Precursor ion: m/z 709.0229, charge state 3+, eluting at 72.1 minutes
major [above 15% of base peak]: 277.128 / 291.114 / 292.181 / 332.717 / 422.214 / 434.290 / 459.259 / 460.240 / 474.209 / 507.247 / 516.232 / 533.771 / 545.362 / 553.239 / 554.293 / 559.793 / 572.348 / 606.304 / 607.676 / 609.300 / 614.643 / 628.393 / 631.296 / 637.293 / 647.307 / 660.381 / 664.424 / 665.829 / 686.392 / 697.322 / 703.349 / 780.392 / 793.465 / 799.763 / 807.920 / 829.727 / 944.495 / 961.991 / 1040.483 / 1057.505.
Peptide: DDFRIKFEMEQNLRQGV (0.90)
Backbone bonds with an ion: 4 of 16
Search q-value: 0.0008
Precursor neutral mass: 2124.047 Da
Marked peaks: 459.259 y4 | 572.348 y5 +L | 686.392 y6 +N | 647.307 b5 | 1057.505 y9-NH3 | 703.349 precursor-NH3³⁺

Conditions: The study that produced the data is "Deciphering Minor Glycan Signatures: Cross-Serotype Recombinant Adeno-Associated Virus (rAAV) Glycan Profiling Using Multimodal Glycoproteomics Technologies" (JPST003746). rAAV preparations enriched with Urtica dioica lectin at protein level, optionally Asp-N digested and glycopeptides re-enriched with UDA; LC-MS/MS on timsTOF fleX for glycopeptide identification. Experimental condition: organism: adeno-associated virus (recombinant vector); material: purified recombinant AAV vector preparation. The protein sample was treated with Asp-N for digestion. Which instrument? timsTOF fleX MALDI-2.